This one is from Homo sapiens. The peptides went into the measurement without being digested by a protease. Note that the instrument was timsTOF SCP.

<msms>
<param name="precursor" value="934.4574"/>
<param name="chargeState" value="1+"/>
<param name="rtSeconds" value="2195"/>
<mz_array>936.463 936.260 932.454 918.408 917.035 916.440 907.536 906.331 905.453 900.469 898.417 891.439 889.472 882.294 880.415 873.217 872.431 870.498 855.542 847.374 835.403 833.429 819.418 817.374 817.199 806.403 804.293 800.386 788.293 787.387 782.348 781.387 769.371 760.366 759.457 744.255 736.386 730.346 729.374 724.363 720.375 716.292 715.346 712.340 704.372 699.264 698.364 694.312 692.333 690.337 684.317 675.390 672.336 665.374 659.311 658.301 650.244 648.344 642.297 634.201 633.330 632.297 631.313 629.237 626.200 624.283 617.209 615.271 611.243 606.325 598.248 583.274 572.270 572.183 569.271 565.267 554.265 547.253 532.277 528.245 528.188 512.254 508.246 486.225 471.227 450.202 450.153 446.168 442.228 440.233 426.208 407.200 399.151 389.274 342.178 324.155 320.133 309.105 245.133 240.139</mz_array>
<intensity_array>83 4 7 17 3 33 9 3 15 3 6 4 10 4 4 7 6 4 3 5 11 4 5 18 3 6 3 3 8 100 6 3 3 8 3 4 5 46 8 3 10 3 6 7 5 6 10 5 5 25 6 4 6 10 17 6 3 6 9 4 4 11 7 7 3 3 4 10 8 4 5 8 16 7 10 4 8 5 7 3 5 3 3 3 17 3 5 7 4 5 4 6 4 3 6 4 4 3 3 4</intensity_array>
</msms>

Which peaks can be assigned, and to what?
y8+ 787.387
b7+ 730.346
parent-H2O+ 916.440
y7+ 690.337
b8+ 817.374
b6+ 659.311
b4+ 471.227
b5+ 572.270
b5-H2O+ 554.265
int PPETSA 583.274
a6+ 631.313
b7-H2O+ 712.340
y7-H2O+ 672.336
b3+ 342.178
int PPE 324.155
int PETSA 486.225
b2+ 245.133
y8-H2O+ 769.371

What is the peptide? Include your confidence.
1. FPPETSASV | firm

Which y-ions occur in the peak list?
y7 and y8.

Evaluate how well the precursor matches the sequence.
The calculated m/z is 934.4516, so the error is +6.2 ppm.

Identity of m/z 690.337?
The peak at m/z 690.337 is assigned to y7+, which represents the last 7 residues (PETSASV), charge 1+.